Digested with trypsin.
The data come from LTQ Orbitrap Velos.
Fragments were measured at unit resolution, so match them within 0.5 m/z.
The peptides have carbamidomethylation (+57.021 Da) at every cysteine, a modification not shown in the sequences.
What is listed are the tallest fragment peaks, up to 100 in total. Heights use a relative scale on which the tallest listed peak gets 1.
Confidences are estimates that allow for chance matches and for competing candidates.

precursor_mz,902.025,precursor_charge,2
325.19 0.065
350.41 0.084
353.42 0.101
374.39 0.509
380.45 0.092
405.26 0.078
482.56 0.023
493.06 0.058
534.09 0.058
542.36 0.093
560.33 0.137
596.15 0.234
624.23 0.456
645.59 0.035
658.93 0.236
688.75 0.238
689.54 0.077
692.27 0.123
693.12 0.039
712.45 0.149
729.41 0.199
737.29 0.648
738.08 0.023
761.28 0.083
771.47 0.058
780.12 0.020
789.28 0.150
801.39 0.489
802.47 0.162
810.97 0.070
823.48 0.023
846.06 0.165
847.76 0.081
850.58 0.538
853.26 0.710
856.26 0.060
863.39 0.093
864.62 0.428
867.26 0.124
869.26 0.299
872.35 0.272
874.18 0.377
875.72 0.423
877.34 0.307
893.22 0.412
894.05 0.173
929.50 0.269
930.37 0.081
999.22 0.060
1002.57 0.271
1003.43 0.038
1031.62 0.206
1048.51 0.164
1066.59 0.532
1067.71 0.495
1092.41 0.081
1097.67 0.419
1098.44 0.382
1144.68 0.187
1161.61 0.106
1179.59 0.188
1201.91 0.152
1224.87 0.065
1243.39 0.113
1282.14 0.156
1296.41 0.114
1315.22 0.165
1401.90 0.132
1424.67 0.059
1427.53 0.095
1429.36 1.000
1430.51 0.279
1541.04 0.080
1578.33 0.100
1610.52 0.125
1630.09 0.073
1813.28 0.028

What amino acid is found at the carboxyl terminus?
R, arginine.

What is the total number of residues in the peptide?
The peptide has 15 residues.

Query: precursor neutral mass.
Evaluating 2 × (m/z − 1.00728) gives 1802.035 Da.

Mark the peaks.
737.29 is b(6) | 1066.59 is y(9) | 374.39 is y(3) | 801.39 is y(7) | 624.23 is b(5) | 1097.67 is b(9)-H2O | 893.22 is precursor-H2O++ | 874.18 is b(7) | 1002.57 is b(8) | 929.50 is y(8) | 658.93 is y(11)++ | 596.15 is a(5) | 1179.59 is y(10) | 1048.51 is y(9)-H2O | 802.47 is y(7) isotope | 789.28 is y(13)++ | 560.33 is y(5) | 1161.61 is y(10)-H2O | 542.36 is y(5)-H2O | 930.37 is y(8) isotope | 856.26 is b(7)-H2O | 534.09 is y(9)++ | 1003.43 is b(8) isotope

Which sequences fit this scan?
ILMEHIHKLKADKAR (confidence 99%)

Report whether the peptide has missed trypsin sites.
3: after K8, K10 and K13.

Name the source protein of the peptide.
Large ribosomal subunit protein eL19 (RPL19, P84098), residues 137 to 151.

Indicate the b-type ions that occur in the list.
b5, b6, b7 and b8.

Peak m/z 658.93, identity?
The peak at m/z 658.93 is y(11)++: the last 11 residues (HIHKLKADKAR), charge 2+.